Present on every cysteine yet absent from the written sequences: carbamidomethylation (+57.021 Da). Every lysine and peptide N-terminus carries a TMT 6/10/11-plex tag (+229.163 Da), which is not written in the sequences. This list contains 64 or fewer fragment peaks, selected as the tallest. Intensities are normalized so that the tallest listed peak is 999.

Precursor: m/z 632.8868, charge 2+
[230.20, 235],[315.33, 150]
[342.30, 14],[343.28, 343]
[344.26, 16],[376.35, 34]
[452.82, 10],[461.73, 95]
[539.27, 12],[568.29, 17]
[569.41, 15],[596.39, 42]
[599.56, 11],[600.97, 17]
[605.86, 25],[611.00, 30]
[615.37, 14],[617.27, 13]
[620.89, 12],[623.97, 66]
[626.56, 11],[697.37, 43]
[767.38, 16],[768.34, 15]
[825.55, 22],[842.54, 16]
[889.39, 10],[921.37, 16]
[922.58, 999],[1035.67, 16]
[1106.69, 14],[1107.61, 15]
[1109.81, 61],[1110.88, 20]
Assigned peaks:
m/z 315.33: a(1)
m/z 343.28: b(1)
m/z 376.35: y(1)
m/z 461.73: y(7)^2
m/z 596.39: y(3)
m/z 623.97: parent-H2O^2
m/z 697.37: y(4)
m/z 825.55: y(6)
m/z 922.58: y(7)
Call: IPGATGYK [0.99]
Modified residues: only the fixed ones | Theoretical neutral mass: 1263.7593 Da | Intensity explained: 73% | Protein: E3 ubiquitin-protein ligase HERC2 (PAPYR_6903, A0ABQ8UH86) | Protein positions: 658-665 | Precursor neutral mass: 1263.759 Da | Residues whose order the peaks leave open: G3-A4, G6-Y7

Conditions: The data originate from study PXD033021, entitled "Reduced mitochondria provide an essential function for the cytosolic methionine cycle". This one is from Paratrimastix pyriformis. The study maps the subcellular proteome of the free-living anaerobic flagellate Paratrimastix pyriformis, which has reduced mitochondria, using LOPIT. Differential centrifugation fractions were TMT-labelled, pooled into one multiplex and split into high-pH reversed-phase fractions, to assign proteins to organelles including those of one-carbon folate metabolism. Conditions of this sample: material: cells; tmt channels: differential centrifugation subcellular fractions (LOPIT). Protein cleavage by trypsin. Fragmentation was carried out by CID, with Orbitrap Fusion as the instrument. The fragment scans are low resolution (about ±0.5 m/z).